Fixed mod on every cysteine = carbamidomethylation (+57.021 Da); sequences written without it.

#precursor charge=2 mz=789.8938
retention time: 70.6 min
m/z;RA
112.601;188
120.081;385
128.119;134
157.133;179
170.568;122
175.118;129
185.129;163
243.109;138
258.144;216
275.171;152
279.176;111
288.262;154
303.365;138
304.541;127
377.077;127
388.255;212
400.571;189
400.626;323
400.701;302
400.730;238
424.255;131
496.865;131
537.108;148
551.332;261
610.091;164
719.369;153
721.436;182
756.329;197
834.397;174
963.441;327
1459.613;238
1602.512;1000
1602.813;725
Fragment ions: 120.081 imm. F, 157.133 a(2), 185.129 b(2), 243.109 internal AGN, 258.144 y(2)-NH3, 275.171 y(2), 388.255 y(3), 719.369 y(6), 834.397 y(7), 963.441 y(8)
Peptide call: LAGNFLEDMEAIQK
Probability correct: 90%
Molecular formula: C69H111N17O23S
Theoretical neutral mass: 1577.7759 Da
Precursor mass error: -1.8 ppm
Share of listed intensity explained: 28%
Bond coverage: 6 of 13
Precursor neutral mass: 1577.773 Da
Order not shown by the fragments: L1-A2, G3-L6, M9-A11, Q13-K14

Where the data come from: Sample species: Schistosoma mansoni. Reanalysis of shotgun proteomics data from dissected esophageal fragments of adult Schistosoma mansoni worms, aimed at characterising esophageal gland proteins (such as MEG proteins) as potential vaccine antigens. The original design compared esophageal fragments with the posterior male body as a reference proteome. Recorded for this sample: material: esophageal fragment of adult worm; time: adult, 45 days after mouse infection. The peptides come from proteins digested with trypsin. Mass spectrometer: Q Exactive HF.